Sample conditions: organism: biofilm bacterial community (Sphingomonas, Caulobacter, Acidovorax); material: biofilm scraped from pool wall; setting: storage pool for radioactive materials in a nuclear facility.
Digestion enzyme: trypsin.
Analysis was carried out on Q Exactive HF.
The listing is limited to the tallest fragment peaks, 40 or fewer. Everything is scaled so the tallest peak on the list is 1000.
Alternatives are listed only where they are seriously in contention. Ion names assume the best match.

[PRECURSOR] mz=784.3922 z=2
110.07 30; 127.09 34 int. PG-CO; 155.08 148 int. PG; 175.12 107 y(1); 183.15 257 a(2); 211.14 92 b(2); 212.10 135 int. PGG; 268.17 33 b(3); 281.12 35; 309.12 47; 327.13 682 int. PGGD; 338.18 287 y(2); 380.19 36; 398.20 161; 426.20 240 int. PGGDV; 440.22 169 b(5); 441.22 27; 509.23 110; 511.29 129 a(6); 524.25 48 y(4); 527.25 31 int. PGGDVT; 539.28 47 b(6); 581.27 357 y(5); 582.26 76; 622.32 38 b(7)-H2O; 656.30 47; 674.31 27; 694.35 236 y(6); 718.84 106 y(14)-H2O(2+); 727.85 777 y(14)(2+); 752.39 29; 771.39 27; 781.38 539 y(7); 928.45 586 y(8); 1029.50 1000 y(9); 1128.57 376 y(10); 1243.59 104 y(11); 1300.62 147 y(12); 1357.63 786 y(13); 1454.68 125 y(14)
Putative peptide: LPGGDVTFSLGGEYR
Certainty: 0.99
Modified residues: none
Chemical formula: C70H106N18O23
Monoisotopic mass: 1566.7678 Da
Precursor mass error: +1.3 ppm
Intensity explained: 92%
Neutral mass: 1566.770 Da
Order not shown by the fragments: G12-E13